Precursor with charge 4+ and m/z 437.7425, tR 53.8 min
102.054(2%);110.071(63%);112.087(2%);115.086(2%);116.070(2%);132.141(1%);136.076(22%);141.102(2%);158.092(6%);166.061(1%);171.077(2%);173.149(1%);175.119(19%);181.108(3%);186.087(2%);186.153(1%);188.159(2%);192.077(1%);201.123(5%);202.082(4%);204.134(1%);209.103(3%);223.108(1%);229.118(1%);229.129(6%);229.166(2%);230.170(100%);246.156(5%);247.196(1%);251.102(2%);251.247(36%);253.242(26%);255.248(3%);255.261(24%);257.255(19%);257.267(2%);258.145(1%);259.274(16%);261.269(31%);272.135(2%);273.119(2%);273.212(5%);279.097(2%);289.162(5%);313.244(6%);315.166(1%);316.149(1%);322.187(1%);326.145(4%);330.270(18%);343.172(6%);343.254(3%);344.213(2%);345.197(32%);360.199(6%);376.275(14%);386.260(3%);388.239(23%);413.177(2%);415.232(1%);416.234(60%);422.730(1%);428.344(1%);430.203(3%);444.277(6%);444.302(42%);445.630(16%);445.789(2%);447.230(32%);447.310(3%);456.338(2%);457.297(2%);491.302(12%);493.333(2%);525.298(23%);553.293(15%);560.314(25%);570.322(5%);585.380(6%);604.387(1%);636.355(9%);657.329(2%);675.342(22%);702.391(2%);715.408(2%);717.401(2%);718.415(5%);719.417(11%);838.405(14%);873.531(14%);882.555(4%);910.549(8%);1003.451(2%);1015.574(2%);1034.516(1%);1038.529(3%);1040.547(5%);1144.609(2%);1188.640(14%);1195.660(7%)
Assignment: [TMT6plex]-DAHK[TMT6plex]YDLSNAR [secure]
Modified residues: a TMT 6/10/11-plex tag on the N-terminus and a TMT 6/10/11-plex tag on K4
Elemental formula: C70[13C]8H124N20[15N]2O23
Share of listed intensity explained: 58%
Protein: Uncharacterized protein (MGAL_10B054684, A0A8B6EFY2)
Protein positions: 81-91
Observed mass: 1746.941 Da
Peak assignments: 110.071 -> imm H, 112.087 -> imm R-NH3, 136.076 -> imm Y, 158.092 -> y1-NH3, 175.119 -> y1, 181.108 -> internal-AH-CO, 186.087 -> internal-NA, 201.123 -> internal-LS, 202.082 -> internal-SN, 209.103 -> internal-AH, 229.118 -> internal-DL, 229.129 -> y2-NH3, 230.170 -> intact tag, 246.156 -> y2, 251.102 -> internal-YD-CO, 273.119 -> internal-SNA, 279.097 -> internal-YD, 315.166 -> internal-LSN, 316.149 -> internal-DLS, 343.172 -> y3-NH3, 345.197 -> b1, 360.199 -> y3, 388.239 -> a2, 416.234 -> b2, 430.203 -> y4-NH3, 447.230 -> y4, 525.298 -> a3, 553.293 -> b3, 560.314 -> y5, 636.355 -> internal-K[TMT6plex]YD, 657.329 -> y6-H2O, 675.342 -> y6, 838.405 -> y7, 882.555 -> a4, 910.549 -> b4, 1188.640 -> b6, 1195.660 -> y8

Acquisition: Derived from Mytilus galloprovincialis. Sample conditions: run type: fraction series; material: gills; mixed conditions: control, solvent control (acetone) and TDCPP 10 µg/L at 7 and 28 days; extract: high pH reversed-phase peptide fraction; fraction: fraction 4. The protein sample was treated with trypsin for digestion. The data come from LTQ Orbitrap Elite.